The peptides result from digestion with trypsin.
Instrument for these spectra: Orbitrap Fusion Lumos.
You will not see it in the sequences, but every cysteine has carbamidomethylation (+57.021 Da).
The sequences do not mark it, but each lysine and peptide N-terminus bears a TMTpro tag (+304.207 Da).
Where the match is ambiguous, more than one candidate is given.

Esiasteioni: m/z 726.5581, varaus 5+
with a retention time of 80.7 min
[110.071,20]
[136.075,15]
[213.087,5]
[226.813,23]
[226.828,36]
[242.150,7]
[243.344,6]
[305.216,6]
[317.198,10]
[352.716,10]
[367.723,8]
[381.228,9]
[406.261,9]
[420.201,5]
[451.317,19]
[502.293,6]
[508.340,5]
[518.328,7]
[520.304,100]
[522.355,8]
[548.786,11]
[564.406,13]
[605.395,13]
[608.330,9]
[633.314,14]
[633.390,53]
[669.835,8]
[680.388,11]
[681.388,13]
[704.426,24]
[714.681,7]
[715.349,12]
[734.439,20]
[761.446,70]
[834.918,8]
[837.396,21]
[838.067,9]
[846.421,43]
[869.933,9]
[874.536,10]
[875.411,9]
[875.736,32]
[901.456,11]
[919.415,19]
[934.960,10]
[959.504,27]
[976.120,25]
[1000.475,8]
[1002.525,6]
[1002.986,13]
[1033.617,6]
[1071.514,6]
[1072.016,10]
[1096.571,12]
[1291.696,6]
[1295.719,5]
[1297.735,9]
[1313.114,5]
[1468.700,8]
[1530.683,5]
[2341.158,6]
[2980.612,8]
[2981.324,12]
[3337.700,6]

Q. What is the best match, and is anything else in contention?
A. TNLAGLMDGYFHHEASIEGGQHLNVNVMNR
Match confidence: 99%

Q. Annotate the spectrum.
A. [(520.304, "b2"), (761.446, "b5"), (633.390, "b3"), (846.421, "y7"), (959.504, "y8"), (704.426, "b4"), (110.071, "imm. H"), (136.075, "imm. Y"), (633.314, "y5"), (1002.986, "y18(2+)"), (605.395, "a3"), (1096.571, "y9"), (715.349, "y6-17"), (548.786, "y9(2+)"), (1072.016, "y19(2+)+i"), (874.536, "b6"), (869.933, "y16(2+)"), (875.411, "y23(3+)"), (406.261, "b1"), (669.835, "y12(2+)"), (714.681, "y19(3+)"), (242.150, "int. LAG"), (1071.514, "y19(2+)"), (305.216, "cleaved tag"), (502.293, "b2-18"), (420.201, "y3")]

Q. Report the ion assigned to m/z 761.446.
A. m/z 761.446 is assigned as b5, that is, the first 5 residues (TNLAG), charge 1+.

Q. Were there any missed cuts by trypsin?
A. No site was missed.